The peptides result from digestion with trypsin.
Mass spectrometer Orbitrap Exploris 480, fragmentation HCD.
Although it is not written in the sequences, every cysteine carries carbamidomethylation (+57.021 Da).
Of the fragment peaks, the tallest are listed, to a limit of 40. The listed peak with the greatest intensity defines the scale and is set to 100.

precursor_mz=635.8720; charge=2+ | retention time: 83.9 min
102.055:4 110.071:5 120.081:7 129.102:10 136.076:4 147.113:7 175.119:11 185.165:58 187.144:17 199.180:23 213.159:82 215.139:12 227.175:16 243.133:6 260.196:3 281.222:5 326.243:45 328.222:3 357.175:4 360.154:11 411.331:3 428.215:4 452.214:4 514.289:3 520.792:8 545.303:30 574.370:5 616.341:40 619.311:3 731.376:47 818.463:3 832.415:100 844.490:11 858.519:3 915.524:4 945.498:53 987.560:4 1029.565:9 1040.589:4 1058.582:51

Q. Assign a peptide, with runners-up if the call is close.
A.
- LVLLTDAPTATR 99%

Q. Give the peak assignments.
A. y8 832.42, b2 213.16, a2 185.17, y9 945.50, y10 1058.58, b3 326.24, y6 616.34, y5 545.30, int(LL-28) 199.18, int(LT-28) 187.14, int(LL) 227.18, int(LT) 215.14, y1 175.12, y10-18(2+) 520.79, int(LLT) 328.22
Likely also present: IENALGEAVLSR, charge 2, m/z 636.35; its peaks: b2 243.13, b3 357.18, b4 428.22, y8 844.49, y9 915.52, y10 1029.57